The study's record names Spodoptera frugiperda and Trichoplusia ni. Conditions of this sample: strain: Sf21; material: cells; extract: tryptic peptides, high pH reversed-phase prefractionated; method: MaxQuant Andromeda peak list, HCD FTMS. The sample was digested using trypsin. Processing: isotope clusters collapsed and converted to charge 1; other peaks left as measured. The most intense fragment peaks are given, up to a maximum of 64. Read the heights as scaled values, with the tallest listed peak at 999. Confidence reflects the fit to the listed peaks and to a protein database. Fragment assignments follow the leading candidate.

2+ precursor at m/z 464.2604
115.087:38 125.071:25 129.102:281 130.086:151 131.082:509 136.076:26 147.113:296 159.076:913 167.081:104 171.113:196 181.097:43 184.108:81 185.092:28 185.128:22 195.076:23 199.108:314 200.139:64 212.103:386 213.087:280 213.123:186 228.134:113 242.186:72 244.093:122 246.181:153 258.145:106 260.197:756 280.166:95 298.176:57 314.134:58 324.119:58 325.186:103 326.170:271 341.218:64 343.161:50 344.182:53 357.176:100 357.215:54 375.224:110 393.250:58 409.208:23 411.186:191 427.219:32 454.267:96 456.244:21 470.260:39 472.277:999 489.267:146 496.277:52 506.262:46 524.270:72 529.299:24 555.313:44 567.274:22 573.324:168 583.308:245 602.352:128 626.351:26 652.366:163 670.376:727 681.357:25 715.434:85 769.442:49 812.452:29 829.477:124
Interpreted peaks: 147.11 y1 +K | 260.20 y2 +L | 375.22 y3 +D | 472.28 y4 +P | 573.32 y5 +T | 670.38 y6 +P | 769.44 y7 +V | 159.08 b2 +SA | 258.15 b3 +V | 456.24 b5 +PT | 129.10 y1-H2O | 130.09 y1-NH3 | 242.19 y2-H2O | 357.22 y3-H2O | 454.27 y4-H2O | 555.31 y5-H2O | 652.37 y6-H2O | 131.08 a2 | 171.11 internal AV | 181.10 internal PT-H2O | 185.09 internal PD-CO | 199.11 internal PT | 213.09 internal PD | 280.17 internal VPT-H2O | 298.18 internal VPT | 314.13 internal TPD | 326.17 internal PDL | 411.19 internal PTPD | 427.22 internal TPDL | 524.27 internal PTPDL
Suggested sequence: SAVPTPDLK
Conf.: 0.99
Mods: none | Elemental formula: C41H70N10O14 | Calculated monoisotopic mass: 926.5073 Da | Precursor mass error: -1.1 ppm | Share of listed intensity explained: 72% | From protein: Heterochromatin protein 1 (LOC118274466, A0A2H1V4I1) | Protein positions: 87-95 | Species: Spodoptera frugiperda | Precursor neutral mass: 926.506 Da | Order taken from the database: S1-A2